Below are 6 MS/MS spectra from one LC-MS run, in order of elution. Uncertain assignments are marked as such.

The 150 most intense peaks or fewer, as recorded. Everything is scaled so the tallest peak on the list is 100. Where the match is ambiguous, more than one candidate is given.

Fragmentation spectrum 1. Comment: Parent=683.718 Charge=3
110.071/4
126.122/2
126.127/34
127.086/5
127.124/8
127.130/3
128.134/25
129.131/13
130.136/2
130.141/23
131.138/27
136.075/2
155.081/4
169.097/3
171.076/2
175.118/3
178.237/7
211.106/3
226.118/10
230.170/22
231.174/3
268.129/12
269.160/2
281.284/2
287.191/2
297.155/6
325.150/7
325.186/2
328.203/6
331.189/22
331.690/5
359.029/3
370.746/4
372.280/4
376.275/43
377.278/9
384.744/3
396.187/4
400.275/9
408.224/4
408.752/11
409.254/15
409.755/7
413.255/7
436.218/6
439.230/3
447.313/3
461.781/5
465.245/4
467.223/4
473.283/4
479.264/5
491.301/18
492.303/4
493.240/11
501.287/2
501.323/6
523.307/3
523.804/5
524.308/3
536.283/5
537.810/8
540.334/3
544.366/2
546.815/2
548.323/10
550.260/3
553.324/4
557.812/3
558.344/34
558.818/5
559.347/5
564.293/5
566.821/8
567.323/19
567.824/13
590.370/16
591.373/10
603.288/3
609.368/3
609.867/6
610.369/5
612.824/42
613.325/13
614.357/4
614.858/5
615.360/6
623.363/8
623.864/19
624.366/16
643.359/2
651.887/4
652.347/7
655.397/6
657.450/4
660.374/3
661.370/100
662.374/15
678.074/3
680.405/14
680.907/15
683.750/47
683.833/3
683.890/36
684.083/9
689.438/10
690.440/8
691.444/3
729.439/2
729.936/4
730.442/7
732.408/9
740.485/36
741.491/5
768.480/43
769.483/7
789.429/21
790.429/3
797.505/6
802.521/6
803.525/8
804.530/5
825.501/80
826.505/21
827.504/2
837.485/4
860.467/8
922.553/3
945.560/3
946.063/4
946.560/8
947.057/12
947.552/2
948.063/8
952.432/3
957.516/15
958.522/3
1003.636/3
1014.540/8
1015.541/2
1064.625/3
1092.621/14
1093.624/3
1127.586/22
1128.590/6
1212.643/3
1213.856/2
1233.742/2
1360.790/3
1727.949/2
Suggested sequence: [+229.1629]-GLTGPIGPP[+15.9949]GPAGAP[+15.9949]GDK[+229.1629], probability 90%
Mods: a TMT 6/10/11-plex tag on the N-terminus, oxidation on P9, oxidation on P15 and a TMT 6/10/11-plex tag on K18; Theoretical neutral mass: 2048.1308 Da; Bonds covered: 17 of 17
Fragment matches: 661.370 = y4 | 825.501 = b7 | 376.275 = y1 | 768.480 = b6 | 612.824 = y11^2 | 740.485 = a6 | 126.127 = tag reporter | 558.344 = b4 | 131.138 = tag reporter | 128.134 = tag reporter | 130.141 = tag reporter | 230.170 = cleaved tag | 1127.586 = y10 | 331.189 = y4^2 | 789.429 = y6 | 826.505 = b7 M+1 | 491.301 = y2 | 957.516 = y8 | 662.374 = y4 M+1 | 1092.621 = b10 | 129.131 = tag reporter | 613.325 = y11^2 M+1 | 268.129 = GPP[+15.9949] internal | 493.240 = PP[+15.9949]GPAG internal | 226.118 = GPA internal | 548.323 = y3 | 400.275 = b2 | 732.408 = y5 | 377.278 = y1 M+1 | 127.124 = tag reporter | 1014.540 = y9 | 860.467 = y7 | 325.150 = GPP[+15.9949]G internal | 769.483 = b6 M+1 | 297.155 = PAGA internal | 436.218 = PP[+15.9949]GPA internal | 1128.590 = y10 M+1 | 655.397 = b5 | 797.505 = a7 | 501.323 = b3 | 564.293 = y10^2 | 741.491 = a6 M+1 | 559.347 = b4 M+1 | 479.264 = y8^2 | 331.690 = y4^2 M+1 | 127.086 = GP-CO internal | 155.081 = GP internal | 467.223 = P[+15.9949]GPAGA internal | 492.303 = y2 M+1 | 372.280 = a2 | 396.187 = P[+15.9949]GPAG internal | 790.429 = y6 M+1 | 540.334 = b4-H2O | 127.130 = tag reporter | 1064.625 = a10 | 922.553 = b8 | 211.106 = PP[+15.9949] internal | 1093.624 = b10 M+1 | 958.522 = y8 M+1 | 231.174 = cleaved tag M+1 | 169.097 = PA internal | 1015.541 = y9 M+1 | 130.136 = tag reporter | 171.076 = P[+15.9949]G internal | 325.186 = GPIG internal | 643.359 = y4-H2O | 126.122 = tag reporter | 827.504 = b7 M+2 | 287.191 = b1

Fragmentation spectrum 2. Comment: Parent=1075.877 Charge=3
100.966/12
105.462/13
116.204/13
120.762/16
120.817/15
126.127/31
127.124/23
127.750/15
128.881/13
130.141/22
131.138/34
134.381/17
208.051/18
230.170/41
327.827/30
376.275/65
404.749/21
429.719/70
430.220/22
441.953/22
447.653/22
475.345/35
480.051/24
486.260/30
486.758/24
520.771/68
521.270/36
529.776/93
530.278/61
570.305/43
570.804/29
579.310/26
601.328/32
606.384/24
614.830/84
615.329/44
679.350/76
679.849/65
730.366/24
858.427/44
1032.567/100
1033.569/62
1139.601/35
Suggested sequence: [+229.1629]-AYHEQLSVAEITNAC[+57.0215]FEPSNQMVK[+229.1629] selected as M+1, probability 95%
Mods: a TMT 6/10/11-plex tag on the N-terminus, carbamidomethylation on C15 and a TMT 6/10/11-plex tag on K24; Theoretical neutral mass: 3223.6048 Da; Bonds covered: 12 of 23; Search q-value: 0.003
Fragment matches: 1032.567 = y7 | 529.776 = b7^2 | 614.830 = b9^2 | 679.350 = b10^2 | 429.719 = b5^2 | 520.771 = b7-H2O^2 | 679.849 = b10^2 M+1 | 376.275 = y1 | 1033.569 = y7 M+1 | 530.278 = b7^2 M+1 | 858.427 = b5 | 615.329 = b9^2 M+1 | 570.305 = b8-H2O^2 | 230.170 = cleaved tag | 521.270 = b7-H2O^2 M+1 | 475.345 = y2 | 1139.601 = b8-H2O | 131.138 = tag reporter | 601.328 = b3 | 126.127 = tag reporter | 486.260 = b6^2 | 570.804 = b8-H2O^2 M+1 | 579.310 = b8^2 | 606.384 = y3 | 730.366 = b4 | 486.758 = b6^2 M+1 | 127.124 = tag reporter | 430.220 = b5^2 M+1 | 130.141 = tag reporter

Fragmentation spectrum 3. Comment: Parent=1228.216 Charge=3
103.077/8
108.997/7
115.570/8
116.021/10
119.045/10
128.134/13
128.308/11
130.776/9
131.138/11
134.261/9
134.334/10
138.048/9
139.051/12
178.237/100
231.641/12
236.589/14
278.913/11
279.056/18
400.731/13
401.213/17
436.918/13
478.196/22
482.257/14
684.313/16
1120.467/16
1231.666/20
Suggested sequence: [+229.1629]-HDDSSDSFC[+57.0215]EADDIQSPDAEYVDLLLNPER selected as M+1, probability 60%
Fragment matches: 478.196 = b7-H2O^2 | 1231.666 = y10 | 401.213 = y3 | 684.313 = b4 | 1120.467 = b8 | 482.257 = b2 | 128.134 = tag reporter | 131.138 = tag reporter

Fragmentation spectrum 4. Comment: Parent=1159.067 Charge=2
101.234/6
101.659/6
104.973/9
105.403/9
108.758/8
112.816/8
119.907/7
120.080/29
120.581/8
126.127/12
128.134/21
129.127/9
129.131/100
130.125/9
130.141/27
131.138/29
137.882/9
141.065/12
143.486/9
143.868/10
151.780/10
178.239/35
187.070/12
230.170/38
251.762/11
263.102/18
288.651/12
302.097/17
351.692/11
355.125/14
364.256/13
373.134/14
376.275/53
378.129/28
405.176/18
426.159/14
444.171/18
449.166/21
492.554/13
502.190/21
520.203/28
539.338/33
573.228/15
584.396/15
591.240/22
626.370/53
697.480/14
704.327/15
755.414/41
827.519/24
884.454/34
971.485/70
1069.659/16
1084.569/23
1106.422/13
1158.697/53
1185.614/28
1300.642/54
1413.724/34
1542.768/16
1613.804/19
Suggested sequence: AAFDDAIAELDTLSEESYK[+229.1629], probability 99%
Mods: a TMT 6/10/11-plex tag on K19; Theoretical neutral mass: 2316.1212 Da; Bonds covered: 15 of 18; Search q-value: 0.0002
Fragment matches: 129.131 = tag reporter | 971.485 = y6 | 1300.642 = y9 | 626.370 = y3 | 376.275 = y1 | 755.414 = y4 | 230.170 = cleaved tag | 1413.724 = y10 | 884.454 = y5 | 539.338 = y2 | 120.080 = Imm-F | 131.138 = tag reporter | 1185.614 = y8 | 378.129 = FDD internal | 520.203 = b5 | 130.141 = tag reporter | 1084.569 = y7 | 591.240 = b6 | 502.190 = b5-H2O | 128.134 = tag reporter | 449.166 = AFDD internal | 1613.804 = y12 | 405.176 = b4 | 263.102 = FD internal | 302.097 = DDA internal | 1542.768 = y11 | 573.228 = b6-H2O | 704.327 = b7 | 126.127 = tag reporter | 187.070 = DA internal | 129.127 = tag reporter

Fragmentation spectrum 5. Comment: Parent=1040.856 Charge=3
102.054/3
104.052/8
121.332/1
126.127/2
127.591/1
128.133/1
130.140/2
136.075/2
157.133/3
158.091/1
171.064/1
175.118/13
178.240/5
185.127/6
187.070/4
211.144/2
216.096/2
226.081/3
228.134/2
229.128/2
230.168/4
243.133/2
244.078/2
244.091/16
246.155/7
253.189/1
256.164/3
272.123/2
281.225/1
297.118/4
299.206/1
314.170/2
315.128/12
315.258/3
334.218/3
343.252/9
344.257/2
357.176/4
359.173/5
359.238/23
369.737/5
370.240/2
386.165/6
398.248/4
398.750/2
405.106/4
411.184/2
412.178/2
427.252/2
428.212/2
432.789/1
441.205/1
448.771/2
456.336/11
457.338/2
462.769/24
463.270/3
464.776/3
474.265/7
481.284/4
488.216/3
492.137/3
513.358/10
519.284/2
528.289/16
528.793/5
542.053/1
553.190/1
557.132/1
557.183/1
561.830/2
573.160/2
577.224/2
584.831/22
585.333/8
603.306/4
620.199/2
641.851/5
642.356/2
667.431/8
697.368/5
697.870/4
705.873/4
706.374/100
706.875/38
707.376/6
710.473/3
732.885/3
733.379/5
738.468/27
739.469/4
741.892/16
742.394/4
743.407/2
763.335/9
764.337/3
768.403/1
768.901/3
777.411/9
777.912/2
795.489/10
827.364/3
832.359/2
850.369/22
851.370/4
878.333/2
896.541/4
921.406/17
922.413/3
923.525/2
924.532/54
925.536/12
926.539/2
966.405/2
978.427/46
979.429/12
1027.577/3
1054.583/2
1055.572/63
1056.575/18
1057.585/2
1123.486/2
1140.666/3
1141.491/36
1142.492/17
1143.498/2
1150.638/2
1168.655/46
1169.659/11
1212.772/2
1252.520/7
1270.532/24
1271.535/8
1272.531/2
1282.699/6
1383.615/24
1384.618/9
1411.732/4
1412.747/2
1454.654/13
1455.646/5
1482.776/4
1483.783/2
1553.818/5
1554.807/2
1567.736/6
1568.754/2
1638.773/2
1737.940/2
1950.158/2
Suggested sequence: [+229.1629]-ILGPGAGEMINEAALALEYGASC[+57.0215]EDIAR, probability 99%
Mods: a TMT 6/10/11-plex tag on the N-terminus and carbamidomethylation on C23; Theoretical neutral mass: 3119.5470 Da; Bonds covered: 26 of 27; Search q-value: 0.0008
Fragment matches: 1055.572 = b9 | 924.532 = b8 | 978.427 = y9 | 1168.655 = b10 | 1141.491 = y10 | 738.468 = b6 | 1270.532 = y11 | 1383.615 = y12 | 359.238 = y3 | 850.369 = y7 | 1056.575 = b9 M+1 | 1142.492 = y10 M+1 | 921.406 = y8 | 244.091 = NE internal | 175.118 = y1 | 1454.654 = y13 | 925.536 = b8 M+1 | 315.128 = NEA internal | 979.429 = y9 M+1 | 456.336 = b2 | 1169.659 = b10 M+1 | 513.358 = b3 | 795.489 = b7 | 763.335 = y6 | 1384.618 = y12 M+1 | 343.252 = b1 | 1271.535 = y11 M+1 | 667.431 = b5 | 104.052 = Imm-M | 246.155 = y2 | 1252.520 = y11-H2O | 474.265 = y4 | 386.165 = NEAA internal | 185.127 = AL internal | 1282.699 = b11 | 1567.736 = y14 | 359.173 = MIN internal | 1455.646 = y13 M+1 | 1553.818 = b14 | 357.176 = INE internal | 739.469 = b6 M+1 | 297.118 = NEA-H2O internal | 1411.732 = b12 | 405.106 = C[+57.0215]ED internal | 230.168 = cleaved tag | 851.370 = y7 M+1 | 1482.776 = b13 | 603.306 = y5 | 187.070 = GE internal | 896.541 = a8 | 492.137 = SC[+57.0215]ED internal | 1140.666 = a10 | 226.081 = NE-H2O internal | 315.258 = a1 | 922.413 = y8 M+1 | 1027.577 = a9 | 256.164 = AAL internal | 764.337 = y6 M+1 | 157.133 = AL-CO internal | 102.054 = Imm-E | 488.216 = EMIN internal | 710.473 = a6 | 228.134 = IN internal | 136.075 = Imm-Y | 1057.585 = b9 M+2 | 272.123 = EAA internal | 428.212 = INEA internal | 1143.498 = y10 M+2 | 1272.531 = y11 M+2 | 1638.773 = y15 | 926.539 = b8 M+2 | 1412.747 = b12 M+1 | 1123.486 = y10-H2O | 126.127 = tag reporter | 344.257 = b1 M+1 | 229.128 = y2-NH3 | 832.359 = y7-H2O | 216.096 = GAS internal | 243.133 = LE internal | 1150.638 = b10-H2O | 427.252 = LALE internal | 314.170 = ALE internal | 457.338 = b2 M+1 | 412.178 = PGAGE internal | 130.140 = tag reporter | 1737.940 = b16 | 1483.783 = b13 M+1 | 128.133 = tag reporter | 158.091 = y1-NH3

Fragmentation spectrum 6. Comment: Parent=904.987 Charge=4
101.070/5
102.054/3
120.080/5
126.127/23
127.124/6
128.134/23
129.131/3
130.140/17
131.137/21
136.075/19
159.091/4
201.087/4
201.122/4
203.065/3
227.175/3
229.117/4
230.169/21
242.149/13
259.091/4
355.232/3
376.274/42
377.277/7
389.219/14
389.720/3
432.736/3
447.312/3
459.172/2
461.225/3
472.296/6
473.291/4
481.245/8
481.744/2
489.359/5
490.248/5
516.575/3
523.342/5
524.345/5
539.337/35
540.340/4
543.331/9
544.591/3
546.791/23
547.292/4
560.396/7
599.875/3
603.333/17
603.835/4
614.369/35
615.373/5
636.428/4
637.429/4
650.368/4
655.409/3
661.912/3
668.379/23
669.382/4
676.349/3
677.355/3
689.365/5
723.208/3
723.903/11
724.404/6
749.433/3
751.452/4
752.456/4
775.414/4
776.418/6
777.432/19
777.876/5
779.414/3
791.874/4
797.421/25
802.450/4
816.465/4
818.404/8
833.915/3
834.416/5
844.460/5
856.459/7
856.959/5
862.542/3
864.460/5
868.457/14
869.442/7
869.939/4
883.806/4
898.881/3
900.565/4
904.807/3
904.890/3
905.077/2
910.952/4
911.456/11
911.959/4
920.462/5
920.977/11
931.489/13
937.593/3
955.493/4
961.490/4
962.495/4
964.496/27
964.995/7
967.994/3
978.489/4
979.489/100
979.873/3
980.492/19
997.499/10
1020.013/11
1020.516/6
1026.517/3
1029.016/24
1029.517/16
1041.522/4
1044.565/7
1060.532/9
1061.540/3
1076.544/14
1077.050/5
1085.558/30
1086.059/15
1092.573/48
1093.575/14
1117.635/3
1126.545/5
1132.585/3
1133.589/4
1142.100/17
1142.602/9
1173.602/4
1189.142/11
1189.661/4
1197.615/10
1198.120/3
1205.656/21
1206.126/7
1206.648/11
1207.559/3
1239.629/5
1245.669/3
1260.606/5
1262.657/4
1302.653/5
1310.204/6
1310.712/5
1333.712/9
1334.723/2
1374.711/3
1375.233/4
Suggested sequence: [+229.1629]-LEAAYSDLLQLLESEK[+229.1629]DLEEAEEYK[+229.1629] selected as M+1, probability 99%
Mods: a TMT 6/10/11-plex tag on the N-terminus, a TMT 6/10/11-plex tag on K16 and a TMT 6/10/11-plex tag on K25; Theoretical neutral mass: 3614.9063 Da; Bonds covered: 22 of 24; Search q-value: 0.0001
Fragment matches: 979.489 = b7 | 1092.573 = b8 | 376.274 = y1 | 539.337 = y2 | 614.369 = b4 | 1085.558 = y14^2 | 964.496 = y12^2 | 797.421 = y4 | 1029.016 = y13^2 | 126.127 = tag reporter | 668.379 = y3 | 128.134 = tag reporter | 131.137 = tag reporter | 230.169 = cleaved tag | 1205.656 = b9 | 980.492 = b7 M+1 | 136.075 = Imm-Y | 777.432 = b5 | 130.140 = tag reporter | 1142.100 = y15^2 | 1029.517 = y13^2 M+1 | 1086.059 = y14^2 M+1 | 1093.575 = b8 M+1 | 1076.544 = y14-H2O^2 | 868.457 = y5 | 242.149 = LQ internal | 1020.013 = y13-H2O^2 | 1189.142 = b17^2 | 920.977 = y11^2 | 1197.615 = y16-NH3^2 | 997.499 = y6 | 1333.712 = b10 | 1142.602 = y15^2 M+1 | 543.331 = b3 | 964.995 = y12^2 M+1 | 856.459 = y10^2 | 377.277 = y1 M+1 | 1206.126 = y16^2 | 1310.204 = b19^2 | 472.296 = b2 | 127.124 = tag reporter | 1020.516 = y13-H2O^2 M+1 | 689.365 = SEK[+229.1629]D internal | 864.460 = b6 | 615.373 = b4 M+1 | 1126.545 = y7 | 1310.712 = b19^2 M+1 | 1239.629 = y8 | 490.248 = y6-H2O^2 | 1077.050 = y14-H2O^2 M+1 | 856.959 = y10^2 M+1 | 101.070 = Imm-Q | 201.087 = EA internal | 473.291 = K[+229.1629]D internal | 201.122 = DL-CO internal | 955.493 = y12-H2O^2 | 259.091 = EE internal | 1133.589 = y15-NH3^2 | 669.382 = y3 M+1 | 229.117 = DL internal | 650.368 = y3-H2O | 540.340 = y2 M+1 | 129.131 = tag reporter | 1198.120 = y16-NH3^2 M+1 | 779.414 = y4-H2O | 749.433 = a5 | 203.065 = SD internal | 102.054 = Imm-E | 355.232 = LLQ internal | 227.175 = LL internal | 1334.723 = b10 M+1 | 459.172 = EEAE internal

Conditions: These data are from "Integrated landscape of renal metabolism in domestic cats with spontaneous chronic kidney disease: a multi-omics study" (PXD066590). Organism of origin: Felis catus. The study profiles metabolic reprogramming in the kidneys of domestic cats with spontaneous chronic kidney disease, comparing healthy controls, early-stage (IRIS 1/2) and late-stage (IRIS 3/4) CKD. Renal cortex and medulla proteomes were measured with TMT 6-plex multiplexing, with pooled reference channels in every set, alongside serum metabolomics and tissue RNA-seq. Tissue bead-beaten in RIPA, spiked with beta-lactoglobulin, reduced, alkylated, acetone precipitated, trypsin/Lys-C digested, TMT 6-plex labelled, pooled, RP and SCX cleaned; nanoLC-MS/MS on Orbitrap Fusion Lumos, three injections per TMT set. The sample: material: kidney cortex. Digestion of the proteins employed trypsin. What were the spectra measured on? Orbitrap Fusion Lumos.